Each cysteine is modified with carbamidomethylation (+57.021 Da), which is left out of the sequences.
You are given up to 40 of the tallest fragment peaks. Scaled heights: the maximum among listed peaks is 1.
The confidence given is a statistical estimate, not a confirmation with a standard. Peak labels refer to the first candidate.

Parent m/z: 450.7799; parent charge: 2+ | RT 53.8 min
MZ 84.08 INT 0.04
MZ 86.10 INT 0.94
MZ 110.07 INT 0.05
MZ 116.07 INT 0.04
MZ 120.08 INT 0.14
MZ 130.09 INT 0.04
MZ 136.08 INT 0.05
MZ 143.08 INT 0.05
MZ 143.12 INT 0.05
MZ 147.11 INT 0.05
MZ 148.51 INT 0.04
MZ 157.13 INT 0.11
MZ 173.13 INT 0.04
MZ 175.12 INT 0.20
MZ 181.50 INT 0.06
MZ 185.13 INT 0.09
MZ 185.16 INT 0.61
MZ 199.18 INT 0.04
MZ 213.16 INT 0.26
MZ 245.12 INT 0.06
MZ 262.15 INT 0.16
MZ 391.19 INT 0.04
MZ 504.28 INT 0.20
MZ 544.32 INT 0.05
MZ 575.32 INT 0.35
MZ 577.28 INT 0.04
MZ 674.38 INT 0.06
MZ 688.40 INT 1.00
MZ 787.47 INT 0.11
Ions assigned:
  175.12 y1
  262.15 y2
  391.19 y3
  504.28 y4
  575.32 y5
  688.40 y6
  787.47 y7
  213.16 b2
  245.12 y2-NH3
  185.16 a2
  157.13 internal-LA-CO
  185.13 internal-LA
  86.10 imm. L/I
Candidate sequences:
1. LVLALESR: 99%
Modified residues: none; Error: +1.4 ppm; Bonds covered: 7 of 7; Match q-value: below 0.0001; Protein's organism: Toxoplasma gondii; Measured neutral mass: 899.545 Da; Residues whose order the peaks leave open: none

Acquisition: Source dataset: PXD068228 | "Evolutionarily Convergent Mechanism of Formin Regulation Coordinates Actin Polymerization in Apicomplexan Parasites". The sample is from Toxoplasma gondii ME49. Experimental condition: strain: ME49; extract: in-gel tryptic digest. The proteins had been digested by trypsin. Source instrument: Orbitrap Eclipse.